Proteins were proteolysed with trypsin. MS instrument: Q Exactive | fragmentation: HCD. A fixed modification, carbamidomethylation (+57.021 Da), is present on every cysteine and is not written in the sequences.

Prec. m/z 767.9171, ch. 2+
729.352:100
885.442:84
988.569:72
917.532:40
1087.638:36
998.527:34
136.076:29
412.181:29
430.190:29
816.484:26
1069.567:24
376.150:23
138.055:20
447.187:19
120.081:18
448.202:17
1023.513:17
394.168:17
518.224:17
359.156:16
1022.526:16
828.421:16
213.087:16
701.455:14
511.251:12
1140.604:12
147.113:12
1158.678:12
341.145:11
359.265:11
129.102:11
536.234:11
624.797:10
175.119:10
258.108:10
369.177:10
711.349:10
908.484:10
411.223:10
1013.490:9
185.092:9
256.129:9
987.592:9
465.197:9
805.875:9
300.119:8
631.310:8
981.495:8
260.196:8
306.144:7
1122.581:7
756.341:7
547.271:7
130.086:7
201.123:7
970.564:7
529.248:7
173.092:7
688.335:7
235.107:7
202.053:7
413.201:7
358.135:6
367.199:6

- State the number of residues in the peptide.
  It has 16 residues.

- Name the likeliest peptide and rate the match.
  SSTTAVATN(+0.98)GATIVLK, very high

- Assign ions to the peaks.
  129.102 -> y1-H2O, 130.086 -> y1-NH3, 147.113 -> y1, 258.108 -> b3-H2O, 260.196 -> y2, 359.156 -> b4-H2O, 359.265 -> y3, 430.190 -> b5-H2O, 448.202 -> b5, 547.271 -> b6, 701.455 -> y7, 816.484 -> y8, 917.532 -> y9, 970.564 -> y10-H2O, 988.569 -> y10, 1087.638 -> y11, 1158.678 -> y12

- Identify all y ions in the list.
  y1, y2, y3, y7, y8, y9, y10, y11 and y12.